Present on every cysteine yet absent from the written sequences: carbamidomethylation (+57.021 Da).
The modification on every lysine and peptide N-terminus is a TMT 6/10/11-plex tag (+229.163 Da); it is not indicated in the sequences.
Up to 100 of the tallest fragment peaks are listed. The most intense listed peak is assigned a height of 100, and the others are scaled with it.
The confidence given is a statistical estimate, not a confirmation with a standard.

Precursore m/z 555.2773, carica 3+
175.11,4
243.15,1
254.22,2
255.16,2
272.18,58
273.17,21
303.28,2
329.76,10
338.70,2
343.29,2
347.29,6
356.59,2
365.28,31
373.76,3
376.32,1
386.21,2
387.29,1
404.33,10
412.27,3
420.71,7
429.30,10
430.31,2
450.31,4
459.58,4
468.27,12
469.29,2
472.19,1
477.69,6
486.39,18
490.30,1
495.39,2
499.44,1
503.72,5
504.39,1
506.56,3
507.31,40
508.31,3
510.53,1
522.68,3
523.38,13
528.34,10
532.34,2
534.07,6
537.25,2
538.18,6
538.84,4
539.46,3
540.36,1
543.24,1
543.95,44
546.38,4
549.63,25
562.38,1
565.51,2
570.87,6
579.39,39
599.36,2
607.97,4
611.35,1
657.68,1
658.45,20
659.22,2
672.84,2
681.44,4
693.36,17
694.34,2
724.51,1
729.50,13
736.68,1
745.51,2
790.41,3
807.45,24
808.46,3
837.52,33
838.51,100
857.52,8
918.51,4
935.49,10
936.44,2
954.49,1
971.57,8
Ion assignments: y1 +R (175.11); y2 +Q (303.28); y3 +M[+15.9949] (450.31); y4 +G (507.31); y4^2+ (254.22); y5 +W (693.36); y5^2+ (347.29); y6 +N (807.45); y6^2+ (404.33); y7 +Q (935.49); y7^2+ (468.27); y8^2+ +A (503.72); b1 +L (343.29); b4 +SNN (658.45); b4^2+ (329.76); b5 +A (729.50); b5^2+ (365.28); b6 +Q (857.52); b6^2+ (429.30); b7 +N (971.57); b7^2+ (486.39); b8^2+ +W (579.39); b9^2+ +G (607.97); b10^2+ +M[+15.9949] (681.44); y6-NH3 (790.41); b2-H2O (412.27); precursor-H2O^3+ (549.63); y4 isotope (508.31); y5 isotope (694.34); y6 isotope (808.46); y7 isotope (936.44)
Best hit: LSNNAQNWGM[+15.9949]QR
Conf.: very strong
Also possible: -
PTMs: oxidation on M10
Elemental formula: C66[13C]4H111N22[15N]O22S
Calculated monoisotopic mass: 1662.8099 Da
Backbone bonds with an ion: 9 of 11
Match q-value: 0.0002
From protein: Bifunctional 3'-phosphoadenosine 5'-phosphosulfate synthase 1 (PAPSS1, O43252)
Protein's organism: Homo sapiens
Precursor neutral mass: 1662.810 Da

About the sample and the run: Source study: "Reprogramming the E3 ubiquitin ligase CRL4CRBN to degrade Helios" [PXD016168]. This sample is of Homo sapiens origin. Sample details: run type: fraction series; strain: Jurkat; material: cells; health: T-cell acute lymphoblastic leukemia cell line; time: 4 hours; tmt channels: vehicle (DMSO) x3, ALV1 1 µM, ALV2 1 µM; fraction: 16. Protease used: trypsin. The instrument was Orbitrap Fusion Lumos, and the fragmentation method was CID. Fragment m/z values are accurate only to about 0.5.